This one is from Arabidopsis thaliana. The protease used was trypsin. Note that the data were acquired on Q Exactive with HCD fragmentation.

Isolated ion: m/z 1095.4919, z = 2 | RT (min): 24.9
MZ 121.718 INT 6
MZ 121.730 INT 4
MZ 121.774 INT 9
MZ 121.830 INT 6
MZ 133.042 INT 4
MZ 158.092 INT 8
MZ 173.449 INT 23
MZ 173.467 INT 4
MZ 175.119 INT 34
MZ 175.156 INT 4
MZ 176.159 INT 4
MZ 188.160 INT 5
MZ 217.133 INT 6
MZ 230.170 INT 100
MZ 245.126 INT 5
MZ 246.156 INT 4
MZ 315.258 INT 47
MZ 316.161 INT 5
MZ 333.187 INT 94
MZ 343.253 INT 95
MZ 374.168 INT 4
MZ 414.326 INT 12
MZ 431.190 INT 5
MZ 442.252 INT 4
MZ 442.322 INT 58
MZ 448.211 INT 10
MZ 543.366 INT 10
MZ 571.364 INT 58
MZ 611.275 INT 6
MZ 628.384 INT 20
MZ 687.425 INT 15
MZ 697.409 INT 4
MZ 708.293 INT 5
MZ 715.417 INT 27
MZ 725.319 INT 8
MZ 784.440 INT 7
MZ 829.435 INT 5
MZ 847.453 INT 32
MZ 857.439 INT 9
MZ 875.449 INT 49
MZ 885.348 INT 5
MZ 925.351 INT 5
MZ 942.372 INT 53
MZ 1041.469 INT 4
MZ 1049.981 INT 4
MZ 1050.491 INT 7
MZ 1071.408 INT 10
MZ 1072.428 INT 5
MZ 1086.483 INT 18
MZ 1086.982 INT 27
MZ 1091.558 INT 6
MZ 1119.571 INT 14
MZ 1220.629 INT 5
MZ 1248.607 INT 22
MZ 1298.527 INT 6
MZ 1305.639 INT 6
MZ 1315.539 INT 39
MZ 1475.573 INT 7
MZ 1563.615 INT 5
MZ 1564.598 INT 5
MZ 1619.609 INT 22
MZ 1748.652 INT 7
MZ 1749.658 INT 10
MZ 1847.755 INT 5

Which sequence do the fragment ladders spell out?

A neutral mass of 2188.969 Da follows from the precursor at m/z 1095.4919 with charge 2+.

y ions: C-terminus first, starting mass water plus a proton (19.018):
y1 175.119: +156.101 = R
y2 246.156: +71.037 = A
y3 333.187: +87.031 = S
y4 448.211: +115.024 = D
y5 611.275: +163.064 = Y
y6 725.319: +114.044 = N
y7 885.348: +160.029 = C(+57.02)
y8 942.372: +57.024 = G
y9 1071.408: +129.036 = E
y11 1315.539: +244.131 = tentatively F + P, or L/I + M, order unknown
y12 1475.573: +160.034 = C(+57.02)
y14 1619.609: +144.036 = tentatively G + S, order unknown
y15 1748.652: +129.043 = E
Delta mass, final y ion to intact peptide (MH+): 441.32 = tentatively L/I + V, after taking off the terminal +229.16, order unknown

The b series is read from the N-terminus and starts from a proton (1.007):
b1 343.253: +342.246 = L/I with the terminal +229.16
b2 442.322: +99.069 = V
b3 571.364: +129.042 = E
b4 628.384: +57.020 = G
b5 715.417: +87.033 = S
b6 875.449: +160.032 = C(+57.02)
b8 1119.571: +244.122 = tentatively F + P, or L/I + M, order unknown
b9 1248.607: +129.036 = E
b10 1305.639: +57.032 = G

So far the sequence reads [+229.1629]-LVEGSC[+57.0215]{244.122}EGC[+57.0215]NYDSAR, with masses in place of the unread parts. Mass does not tell L from I, so L stands for either.

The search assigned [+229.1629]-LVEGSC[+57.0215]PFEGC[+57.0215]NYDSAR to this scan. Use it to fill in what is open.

244.122 = PF (calculated 244.121)
Its calculated mass is 2188.972 Da, and the precursor gives 2188.969.

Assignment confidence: 0.99
Peaks accounted for:
  133.042 C(cam) immonium
  158.092 y1-NH3
  175.119 y1
  217.133 int PF-CO
  230.170 tag ion
  245.126 int PF
  246.156 y2
  315.258 a1
  316.161 y3-NH3
  333.187 y3
  343.253 b1
  374.168 int PFE
  414.326 a2
  431.190 y4-NH3
  442.322 b2
  448.211 y4
  543.366 a3
  571.364 b3
  611.275 y5
  628.384 b4
  687.425 a5
  697.409 b5-H2O
  708.293 y6-NH3
  715.417 b5
  725.319 y6
  847.453 a6
  857.439 b6-H2O
  875.449 b6
  885.348 y7
  925.351 y8-NH3
  942.372 y8
  1071.408 y9
  1086.483 prec-H2O++
  1086.982 prec-NH3++
  1119.571 b8
  1248.607 b9
  1305.639 b10
  1315.539 y11
  1475.573 y12
  1619.609 y14
  1748.652 y15
  1749.658 y15 isotope